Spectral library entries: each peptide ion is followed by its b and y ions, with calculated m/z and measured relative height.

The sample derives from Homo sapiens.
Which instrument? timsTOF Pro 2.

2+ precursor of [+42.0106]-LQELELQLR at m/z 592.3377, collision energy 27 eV
284.160 -> 206 "b2"
288.203 -> 151 "y2"
413.203 -> 122 "b3"
416.262 -> 469 "y3"
526.287 -> 401 "b4"
529.346 -> 1000 "y4"
655.330 -> 581 "b5"
658.388 -> 773 "y5"
768.414 -> 373 "b6"
896.472 -> 131 "b7"
1009.556 -> 163 "b8"

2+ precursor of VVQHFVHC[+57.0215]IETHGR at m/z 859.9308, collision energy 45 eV
327.203 -> 596 "b3"
464.262 -> 564 "b4"
470.247 -> 707 "y4"
599.290 -> 542 "y5"
611.330 -> 1000 "b5"
710.398 -> 216 "b6"
712.374 -> 303 "y6"
847.457 -> 234 "b7"
872.404 -> 156 "y7"
1009.463 -> 427 "y8"
1120.572 -> 399 "b9"
1255.600 -> 422 "y10"

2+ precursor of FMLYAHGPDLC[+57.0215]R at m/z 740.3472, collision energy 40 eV
279.116 -> 427 "b2"
335.150 -> 542 "y2"
392.200 -> 489 "b3"
448.234 -> 476 "y3"
555.264 -> 418 "b4"
660.313 -> 382 "y5"
717.335 -> 1000 "y6"
763.360 -> 507 "b6"
854.394 -> 324 "y7"
925.431 -> 347 "y8"
1088.494 -> 462 "y9"
1201.578 -> 53 "y10"

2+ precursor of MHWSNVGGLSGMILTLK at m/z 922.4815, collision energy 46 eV
260.197 -> 494 "y2"
269.107 -> 455 "b2"
361.245 -> 242 "y3"
455.186 -> 534 "b3"
474.329 -> 680 "y4"
542.218 -> 674 "b4"
587.413 -> 641 "y5"
656.261 -> 1000 "b5"
755.329 -> 730 "b6"
775.475 -> 596 "y7"
812.351 -> 618 "b7"
862.507 -> 421 "y8"
869.372 -> 438 "b8"
982.456 -> 292 "b9"
1032.612 -> 337 "y10"
1069.488 -> 365 "b10"
1089.634 -> 461 "y11"
1126.510 -> 275 "b11"
1188.702 -> 904 "y12"
1257.550 -> 343 "b12"
1302.745 -> 506 "y13"
1389.777 -> 51 "y14"
1483.719 -> 315 "b14"
1575.856 -> 219 "y15"

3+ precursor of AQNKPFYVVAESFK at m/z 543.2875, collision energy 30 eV
381.213 -> 379 "y3"
425.216 -> 417 "b7^2"
442.241 -> 392 "b4"
510.256 -> 366 "y4"
539.294 -> 430 "b5"
581.293 -> 294 "y5"
657.858 -> 630 "y11^2"
680.361 -> 698 "y6"
686.362 -> 247 "b6"
714.880 -> 417 "y12^2"
779.430 -> 1000 "y7"
849.425 -> 311 "b7"
948.494 -> 536 "b8"
1186.614 -> 277 "y10"

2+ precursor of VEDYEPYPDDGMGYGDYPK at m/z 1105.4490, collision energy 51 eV
229.118 -> 496 "b2"
344.145 -> 345 "b3"
407.229 -> 951 "y3"
507.209 -> 807 "b4"
522.256 -> 295 "y4"
579.277 -> 394 "y5"
636.251 -> 1000 "b5"
733.304 -> 239 "b6"
742.341 -> 193 "y6"
799.362 -> 610 "y7"
896.367 -> 311 "b7"
930.403 -> 110 "y8"
987.424 -> 170 "y9"
1102.451 -> 265 "y10"
1108.447 -> 295 "b9"
1217.478 -> 568 "y11"
1314.531 -> 303 "y12"
1477.594 -> 239 "y13"
1574.647 -> 186 "y14"
1703.689 -> 186 "y15"